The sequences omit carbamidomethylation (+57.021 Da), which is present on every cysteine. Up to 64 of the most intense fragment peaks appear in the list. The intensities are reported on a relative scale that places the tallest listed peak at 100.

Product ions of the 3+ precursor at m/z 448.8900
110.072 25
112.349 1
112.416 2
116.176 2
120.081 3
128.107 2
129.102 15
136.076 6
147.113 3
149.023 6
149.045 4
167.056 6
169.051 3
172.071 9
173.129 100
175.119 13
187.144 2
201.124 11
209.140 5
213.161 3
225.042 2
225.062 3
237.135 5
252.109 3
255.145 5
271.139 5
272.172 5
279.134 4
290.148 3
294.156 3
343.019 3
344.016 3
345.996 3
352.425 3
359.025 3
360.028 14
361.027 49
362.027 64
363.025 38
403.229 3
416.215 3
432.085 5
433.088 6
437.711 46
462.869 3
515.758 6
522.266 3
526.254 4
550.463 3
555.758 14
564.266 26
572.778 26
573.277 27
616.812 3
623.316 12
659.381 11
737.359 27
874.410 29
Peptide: SLNGVHNTSYPR
Conf.: 0.90
Elemental formula: C57H89N19O19 | Calculated mass: 1343.6582 Da | Share of listed intensity explained: 57% | Bonds covered: 8 of 11 | Protein match: NAD-capped RNA hydrolase NUDT12 (NUDT12, Q9BQG2) | Neutral mass: 1343.648 Da
Ions assigned: immonium H (110.07) | immonium Y (136.08) | internal-NG (172.07) | a2 (173.13) | y1 (175.12) | b2 (201.12) | internal-VH-CO (209.14) | internal-VH (237.14) | internal-HN (252.11) | y2-NH3 (255.15) | internal-NGV (271.14) | y2 (272.17) | internal-GVH (294.16) | y7++ (437.71) | y9++ (515.76) | y4 (522.27) | y10-NH3++ (564.27) | y10++ (572.78) | y10++ 13C (573.28) | y5 (623.32) | y6 (737.36) | y7 (874.41)

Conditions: The sample is from Homo sapiens. For these spectra the fragmentation method was HCD.